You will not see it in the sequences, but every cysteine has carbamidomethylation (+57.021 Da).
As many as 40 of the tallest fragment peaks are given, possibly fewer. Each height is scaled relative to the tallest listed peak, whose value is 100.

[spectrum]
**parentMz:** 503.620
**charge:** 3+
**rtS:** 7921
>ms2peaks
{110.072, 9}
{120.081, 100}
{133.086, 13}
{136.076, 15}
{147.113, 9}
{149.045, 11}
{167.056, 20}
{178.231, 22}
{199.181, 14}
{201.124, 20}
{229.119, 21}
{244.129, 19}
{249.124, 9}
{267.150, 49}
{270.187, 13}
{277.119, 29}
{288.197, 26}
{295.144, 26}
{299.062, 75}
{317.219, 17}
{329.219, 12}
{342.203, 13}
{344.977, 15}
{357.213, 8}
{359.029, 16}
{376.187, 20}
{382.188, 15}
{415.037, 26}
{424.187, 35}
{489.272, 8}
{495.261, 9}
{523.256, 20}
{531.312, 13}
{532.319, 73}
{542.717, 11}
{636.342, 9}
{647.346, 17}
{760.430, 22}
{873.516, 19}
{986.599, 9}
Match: FFEVILIDPFHK[Label:2H(4)]
Estimated confidence: very strong
Not ruled out: nothing close
Chemical formula: C76H105[2H]4N15O17; Bonds covered: 8 of 11; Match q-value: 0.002; Species: Homo sapiens; Precursor neutral mass: 1507.838 Da; Residues the ladder does not order: P9-F10, H11-K12
What each peak is:
  110.072 imm. H
  120.081 imm. F
  201.124 int EV-CO
  229.119 int EV
  249.124 int FE-CO
  267.150 a2
  270.187 y2-H2O
  277.119 int FE
  288.197 y2
  295.144 b2
  342.203 int EVI
  376.187 int FEV
  382.188 int PFH
  424.187 b3
  489.272 int FEVI
  495.261 a4
  523.256 b4
  532.319 y4
  636.342 b5
  647.346 y5
  760.430 y6
  873.516 y7
  986.599 y8

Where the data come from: Taxonomy: Homo sapiens. The sample was digested using trypsin. Measured on Orbitrap Fusion Lumos (HCD).